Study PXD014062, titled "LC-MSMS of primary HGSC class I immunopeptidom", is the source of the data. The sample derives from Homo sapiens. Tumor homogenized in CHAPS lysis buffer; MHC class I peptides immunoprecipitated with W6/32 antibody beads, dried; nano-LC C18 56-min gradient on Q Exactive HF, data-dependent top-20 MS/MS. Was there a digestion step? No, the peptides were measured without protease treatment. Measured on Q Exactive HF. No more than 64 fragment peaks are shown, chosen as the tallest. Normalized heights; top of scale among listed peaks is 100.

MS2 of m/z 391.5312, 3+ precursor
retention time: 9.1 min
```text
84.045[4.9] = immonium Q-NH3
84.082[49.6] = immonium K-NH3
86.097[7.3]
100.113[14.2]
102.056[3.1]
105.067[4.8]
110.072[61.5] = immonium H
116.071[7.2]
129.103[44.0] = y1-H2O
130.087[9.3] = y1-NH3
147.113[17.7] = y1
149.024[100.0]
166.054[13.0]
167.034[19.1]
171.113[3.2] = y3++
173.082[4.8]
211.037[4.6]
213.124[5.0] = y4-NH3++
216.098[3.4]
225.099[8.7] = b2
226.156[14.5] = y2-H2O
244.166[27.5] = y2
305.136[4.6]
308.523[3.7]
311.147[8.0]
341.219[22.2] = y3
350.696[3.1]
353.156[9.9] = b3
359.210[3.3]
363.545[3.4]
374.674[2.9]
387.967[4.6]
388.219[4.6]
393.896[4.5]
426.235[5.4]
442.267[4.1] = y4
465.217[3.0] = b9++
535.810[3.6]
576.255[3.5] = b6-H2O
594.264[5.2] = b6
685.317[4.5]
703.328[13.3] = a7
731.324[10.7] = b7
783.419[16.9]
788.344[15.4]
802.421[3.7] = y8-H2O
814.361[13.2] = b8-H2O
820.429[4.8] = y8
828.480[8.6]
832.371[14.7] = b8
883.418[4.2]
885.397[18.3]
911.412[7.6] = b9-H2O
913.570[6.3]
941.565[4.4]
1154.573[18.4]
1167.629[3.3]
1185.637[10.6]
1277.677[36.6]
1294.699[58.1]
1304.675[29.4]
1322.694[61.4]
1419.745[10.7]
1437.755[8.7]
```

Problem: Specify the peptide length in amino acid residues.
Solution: 11 residues in total.

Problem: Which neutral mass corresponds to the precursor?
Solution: First m/z − 1.00728, then × 3: 1171.572 Da.

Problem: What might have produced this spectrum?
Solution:
1) HSQPSGHTPPK [high]